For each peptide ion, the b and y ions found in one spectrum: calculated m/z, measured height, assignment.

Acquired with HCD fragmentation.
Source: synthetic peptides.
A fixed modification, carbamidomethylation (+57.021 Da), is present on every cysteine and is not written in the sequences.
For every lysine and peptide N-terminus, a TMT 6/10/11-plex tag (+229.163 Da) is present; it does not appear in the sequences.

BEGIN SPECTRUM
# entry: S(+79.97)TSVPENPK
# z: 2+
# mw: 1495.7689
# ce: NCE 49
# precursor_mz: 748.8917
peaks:
376.276	390 [y1]
397.169	100 [b1]
473.328	1000 [y2]
498.216	10 [b2]
587.371	120 [y3]
716.414	30 [y4]
813.467	140 [y5]
END SPECTRUM

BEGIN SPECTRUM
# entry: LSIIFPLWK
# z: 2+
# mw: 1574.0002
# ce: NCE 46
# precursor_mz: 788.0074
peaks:
343.254	430 [b1]
376.276	300 [y1]
430.286	1000 [b2]
543.370	620 [b3]
562.355	310 [y2]
656.454	340 [b4]
675.439	70 [y3]
772.492	240 [y4]
803.523	110 [b5]
900.576	10 [b6]
919.560	60 [y5]
END SPECTRUM

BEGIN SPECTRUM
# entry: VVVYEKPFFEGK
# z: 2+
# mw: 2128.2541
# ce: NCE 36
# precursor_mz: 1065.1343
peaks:
329.239	610 [b1]
376.276	190 [y1]
428.307	620 [b2]
433.297	460 [y2]
527.375	520 [b3]
655.897	100 [y7 2+]
690.439	270 [b4]
709.408	80 [y4]
720.419	60 [y8 2+]
801.950	100 [y9 2+]
819.481	340 [b5]
851.484	70 [y10 2+]
901.019	200 [y11 2+]
953.529	1000 [y6]
1176.739	410 [b6]
1310.787	90 [y7]
1439.830	200 [y8]
1602.893	190 [y9]
1701.962	210 [y10]
1801.030	90 [y11]
END SPECTRUM

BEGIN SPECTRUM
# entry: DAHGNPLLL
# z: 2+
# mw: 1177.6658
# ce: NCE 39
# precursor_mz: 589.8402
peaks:
245.186	20 [y2]
305.661	110 [b4 2+]
345.197	40 [b1]
362.682	1000 [b5 2+]
411.209	380 [b6 2+]
416.234	40 [b2]
467.751	20 [b7 2+]
553.293	40 [b3]
610.315	30 [b4]
724.358	120 [b5]
END SPECTRUM

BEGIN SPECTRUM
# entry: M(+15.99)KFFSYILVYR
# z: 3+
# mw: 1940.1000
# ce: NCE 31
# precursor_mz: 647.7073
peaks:
175.119	1000 [y1]
338.182	90 [y2]
367.735	80 [b2 2+]
377.206	100 [b1]
437.251	120 [y3]
441.270	200 [b3 2+]
514.804	240 [b4 2+]
550.335	220 [y4]
558.320	330 [b5 2+]
639.852	610 [b6 2+]
663.419	160 [y5]
696.393	910 [b7 2+]
752.936	1000 [b8 2+]
782.958	590 [y10 2+]
802.470	600 [b9 2+]
826.482	310 [y6]
884.001	150 [b10 2+]
913.514	430 [y7]
1060.583	250 [y8]
1207.651	220 [y9]
END SPECTRUM

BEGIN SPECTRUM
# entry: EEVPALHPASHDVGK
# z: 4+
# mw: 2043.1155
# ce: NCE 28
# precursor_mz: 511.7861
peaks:
266.686	10 [y3 2+]
347.196	10 [y8 3+]
359.213	10 [b1]
376.276	90 [y1]
392.729	40 [y5 2+]
392.882	130 [y9 3+]
433.297	740 [y2]
436.245	70 [y6 2+]
466.584	120 [b11 3+]
471.764	40 [y7 2+]
486.607	100 [y12 3+]
488.255	120 [b2]
503.282	310 [b7 2+]
504.926	930 [b12 3+]
519.630	10 [y13 3+]
520.290	1000 [y8 2+]
532.366	310 [y3]
537.949	120 [b13 3+]
556.956	10 [b14 3+]
587.324	240 [b3]
588.820	130 [y9 2+]
630.843	80 [b10 2+]
647.393	140 [y4]
680.880	40 [y11 2+]
699.372	40 [b11 2+]
729.407	50 [y12 2+]
755.414	200 [b5]
756.886	100 [b12 2+]
784.451	10 [y5]
868.498	340 [b6]
871.484	10 [y6]
942.521	10 [y7]
1005.557	20 [b7]
1039.573	20 [y8]
END SPECTRUM

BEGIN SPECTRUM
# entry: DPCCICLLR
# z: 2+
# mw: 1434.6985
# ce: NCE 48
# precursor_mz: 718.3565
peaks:
175.119	720 [y1]
288.203	110 [y2]
345.197	1000 [b1]
401.287	70 [y3]
442.250	90 [b2]
561.318	60 [y4]
602.281	220 [b3]
674.402	40 [y5]
762.311	220 [b4]
834.432	40 [y6]
875.395	50 [b5]
994.463	20 [y7]
1035.426	10 [b6]
1091.516	140 [y8]
END SPECTRUM

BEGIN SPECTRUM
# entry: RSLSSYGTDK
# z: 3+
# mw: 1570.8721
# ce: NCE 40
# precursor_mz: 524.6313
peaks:
193.639	70 [b1 2+]
237.155	110 [b2 2+]
246.155	20 [y2 2+]
293.697	20 [b3 2+]
337.213	90 [b4 2+]
376.276	1000 [y1]
380.729	200 [b5 2+]
386.271	100 [b1]
406.721	20 [y5 2+]
462.261	110 [b6 2+]
473.303	30 [b2]
490.772	140 [b7 2+]
491.303	580 [y2]
541.296	50 [b8 2+]
586.387	40 [b3]
592.350	270 [y3]
598.809	310 [b9 2+]
649.372	710 [y4]
673.419	80 [b4]
760.451	120 [b5]
812.435	120 [y5]
899.467	50 [y6]
923.515	40 [b6]
980.536	60 [b7]
986.499	40 [y7]
1081.584	30 [b8]
1099.583	30 [y8]
1186.615	30 [y9]
1196.611	80 [b9]
END SPECTRUM

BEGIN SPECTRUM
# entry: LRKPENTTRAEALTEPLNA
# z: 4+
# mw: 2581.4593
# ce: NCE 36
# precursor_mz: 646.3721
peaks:
204.098	300 [y2]
343.254	10 [b1]
361.574	10 [b5 3+]
414.235	50 [y4]
428.810	70 [b3 2+]
499.355	20 [b2]
518.988	40 [b9 3+]
541.858	80 [b5 2+]
542.667	20 [b10 3+]
585.681	220 [b11 3+]
598.879	30 [b6 2+]
609.360	180 [b12 3+]
647.055	280 [b13 3+]
680.737	370 [b14 3+]
723.751	1000 [b15 3+]
756.102	230 [b16 3+]
793.797	20 [b17 3+]
878.018	40 [b11 2+]
913.536	40 [b12 2+]
970.078	50 [b13 2+]
1020.602	40 [b14 2+]
1085.123	100 [b15 2+]
END SPECTRUM

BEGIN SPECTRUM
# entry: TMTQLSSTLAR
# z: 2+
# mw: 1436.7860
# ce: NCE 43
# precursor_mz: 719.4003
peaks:
175.119	1000 [y1]
246.156	120 [y2]
331.218	550 [b1]
359.240	110 [y3]
460.288	90 [y4]
462.258	410 [b2]
547.320	80 [y5]
563.306	350 [b3]
634.352	140 [y6]
691.365	850 [b4]
747.436	150 [y7]
804.449	300 [b5]
875.495	110 [y8]
891.481	170 [b6]
976.542	120 [y9]
978.513	80 [b7]
1079.560	90 [b8]
1107.583	180 [y10]
END SPECTRUM

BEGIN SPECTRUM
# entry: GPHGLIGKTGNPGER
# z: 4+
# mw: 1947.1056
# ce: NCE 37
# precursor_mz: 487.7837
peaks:
175.119	150 [y1]
229.622	30 [y4 2+]
261.155	650 [b3 2+]
287.192	310 [b1]
289.666	1000 [b4 2+]
346.208	200 [b5 2+]
361.183	20 [y3]
384.244	270 [b2]
402.750	20 [b6 2+]
406.929	30 [b8 3+]
431.261	20 [b7 2+]
440.612	10 [b9 3+]
458.236	130 [y4]
497.633	30 [b11 3+]
521.303	90 [b3]
522.297	30 [y13 3+]
544.307	60 [y8 2+]
572.817	650 [y9 2+]
578.325	150 [b4]
629.359	590 [y10 2+]
685.901	170 [y11 2+]
691.409	70 [b5]
714.412	440 [y12 2+]
730.348	80 [y7]
745.946	20 [b11 2+]
782.941	20 [y13 2+]
1144.627	10 [y9]
END SPECTRUM

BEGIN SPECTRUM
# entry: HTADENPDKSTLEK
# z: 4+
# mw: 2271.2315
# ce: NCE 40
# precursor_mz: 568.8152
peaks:
184.118	120 [b1 2+]
234.642	290 [b2 2+]
270.161	90 [b3 2+]
327.674	820 [b4 2+]
367.229	630 [b1]
376.276	580 [y1]
392.195	170 [b5 2+]
449.217	80 [b6 2+]
459.278	30 [y8 3+]
468.277	310 [b2]
497.743	30 [b7 2+]
505.318	740 [y2]
539.314	250 [b3]
540.307	60 [y10 3+]
582.374	630 [y6 2+]
618.402	480 [y3]
639.887	230 [y7 2+]
654.341	780 [b4]
688.414	1000 [y8 2+]
719.450	160 [y4]
733.886	20 [b9 2+]
745.435	80 [y9 2+]
783.383	310 [b5]
806.482	180 [y5]
809.956	20 [y10 2+]
867.470	20 [y11 2+]
897.426	230 [b6]
1109.506	10 [b8]
END SPECTRUM

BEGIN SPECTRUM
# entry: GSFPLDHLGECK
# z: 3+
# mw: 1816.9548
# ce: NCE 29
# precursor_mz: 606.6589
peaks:
374.224	10 [b2]
376.276	80 [y1]
418.231	70 [y5 2+]
486.760	250 [y6 2+]
492.261	1000 [b7 2+]
521.292	120 [b3]
536.306	190 [y2]
544.274	60 [y7 2+]
548.803	430 [b8 2+]
577.314	160 [b9 2+]
641.835	160 [b10 2+]
649.342	20 [y9 2+]
665.349	110 [y3]
721.850	30 [b11 2+]
722.370	900 [y4]
722.876	10 [y10 2+]
731.429	60 [b5]
835.455	250 [y5]
846.456	460 [b6]
972.513	20 [y6]
983.515	50 [b7]
END SPECTRUM